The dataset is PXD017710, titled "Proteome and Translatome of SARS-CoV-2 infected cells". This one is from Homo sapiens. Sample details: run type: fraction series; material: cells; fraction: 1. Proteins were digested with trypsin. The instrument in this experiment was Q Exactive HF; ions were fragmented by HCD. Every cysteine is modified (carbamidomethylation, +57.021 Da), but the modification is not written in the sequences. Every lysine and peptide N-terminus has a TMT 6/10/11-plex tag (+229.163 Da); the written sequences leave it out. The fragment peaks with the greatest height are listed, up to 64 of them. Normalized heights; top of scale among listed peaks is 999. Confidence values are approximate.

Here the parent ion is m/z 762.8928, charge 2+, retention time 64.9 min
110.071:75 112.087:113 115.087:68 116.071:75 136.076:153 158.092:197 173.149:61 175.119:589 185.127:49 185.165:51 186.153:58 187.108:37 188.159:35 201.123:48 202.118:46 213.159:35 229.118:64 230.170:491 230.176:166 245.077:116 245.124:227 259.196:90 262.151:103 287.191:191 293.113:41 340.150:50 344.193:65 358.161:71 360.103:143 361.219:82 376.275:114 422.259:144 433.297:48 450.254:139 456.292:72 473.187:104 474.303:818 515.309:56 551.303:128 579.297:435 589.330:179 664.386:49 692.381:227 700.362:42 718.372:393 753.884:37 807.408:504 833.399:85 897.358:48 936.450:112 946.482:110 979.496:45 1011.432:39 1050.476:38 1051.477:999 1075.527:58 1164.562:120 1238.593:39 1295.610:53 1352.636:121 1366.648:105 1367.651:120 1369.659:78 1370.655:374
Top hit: GYEIDEDIVSR - confident, 99%
Share of listed intensity explained: 81%
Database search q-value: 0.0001
Protein: Torsin-1A (TOR1A, O14656)
Position in protein: 289-299
Taxon: Homo sapiens
Measured neutral mass: 1523.771 Da
Residues whose order the peaks leave open: none
Peak assignments: 112.087 imm R-NH3, 136.076 imm Y, 158.092 y1-NH3, 175.119 y1, 185.165 internal-IV-CO, 187.108 internal-VS, 201.123 internal-ID-CO, 213.159 internal-IV, 229.118 internal-ID, 230.170 tag ion, 245.077 internal-DE, 245.124 y2-NH3, 259.196 a1, 262.151 y2, 287.191 b1, 293.113 internal-YE, 340.150 internal-EID-H2O, 344.193 y3-NH3, 358.161 internal-EID, 360.103 internal-DED, 361.219 y3, 422.259 a2, 450.254 b2, 456.292 y4-H2O, 473.187 internal-IDED, 474.303 y4, 551.303 a3, 579.297 b3, 589.330 y5, 664.386 a4, 692.381 b4, 700.362 y6-H2O, 718.372 y6, 753.884 parent-H2O^2, 807.408 b5, 833.399 y7, 936.450 b6, 946.482 y8, 1051.477 b7, 1075.527 y9, 1164.562 b8, 1238.593 y10